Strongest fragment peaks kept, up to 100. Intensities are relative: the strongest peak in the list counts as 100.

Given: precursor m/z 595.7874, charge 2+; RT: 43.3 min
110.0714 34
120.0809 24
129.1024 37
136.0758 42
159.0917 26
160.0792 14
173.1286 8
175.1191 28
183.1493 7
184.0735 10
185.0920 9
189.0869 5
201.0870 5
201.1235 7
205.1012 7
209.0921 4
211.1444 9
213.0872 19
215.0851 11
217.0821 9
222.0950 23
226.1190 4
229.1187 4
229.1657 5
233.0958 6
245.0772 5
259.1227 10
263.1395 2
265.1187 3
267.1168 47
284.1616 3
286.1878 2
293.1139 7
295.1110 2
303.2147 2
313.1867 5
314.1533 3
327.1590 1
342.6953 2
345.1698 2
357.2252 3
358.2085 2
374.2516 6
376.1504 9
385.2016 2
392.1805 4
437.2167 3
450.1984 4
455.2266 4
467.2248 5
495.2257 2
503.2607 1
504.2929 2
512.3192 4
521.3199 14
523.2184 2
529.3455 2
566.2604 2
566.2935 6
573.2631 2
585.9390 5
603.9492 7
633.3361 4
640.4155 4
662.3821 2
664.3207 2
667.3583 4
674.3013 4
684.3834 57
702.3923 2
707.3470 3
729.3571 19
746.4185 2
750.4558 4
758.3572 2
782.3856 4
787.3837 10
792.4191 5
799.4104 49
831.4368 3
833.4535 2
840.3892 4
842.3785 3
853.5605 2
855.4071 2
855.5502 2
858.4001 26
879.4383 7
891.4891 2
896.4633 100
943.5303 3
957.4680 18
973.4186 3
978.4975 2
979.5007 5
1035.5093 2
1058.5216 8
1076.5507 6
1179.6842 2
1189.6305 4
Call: MYPDYFAKR (high, 99%)
Chemical formula: C56H79N13O14S | Matched intensity: 47% | Cleavages seen: 7 of 8 | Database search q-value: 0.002 | Source protein: NADH dehydrogenase [ubiquinone] 1 beta subcomplex subunit 9 (NDUFB9, Q9Y6M9) | Location: 114-122 | Precursor neutral mass: 1189.560 Da
Assigned peaks: 120.0809 immonium F, 136.0758 immonium Y, 175.1191 y1+, 185.0920 int. PD-CO, 213.0872 int. PD, 267.1168 a2+, 286.1878 y2-NH3+, 295.1110 b2+, 303.2147 y2+, 342.6953 y5++, 357.2252 y3-NH3+, 374.2516 y3+, 376.1504 int. YPD, 504.2929 y4-NH3+, 521.3199 y4+, 523.2184 int. PDYF, 667.3583 y5-NH3+, 684.3834 y5+, 782.3856 y6-NH3+, 799.4104 y6+, 879.4383 y7-NH3+, 896.4633 y7+
Looks chimeric with: MTVEYVYER (2+), giving 233.0958 b2+, 467.2248 y3+, 566.2935 y4+, 729.3571 y5+, 858.4001 y6+, 957.4680 y7+, 1058.5216 y8+

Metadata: Species: Homo sapiens. Sample details: material: lung tumor tissue; clinical group: non-small cell lung carcinoma; extract: MHC class I immunoprecipitation (W6/32), eluted peptides. The peptides were not produced by a protease digestion step. Source instrument: orbitrap.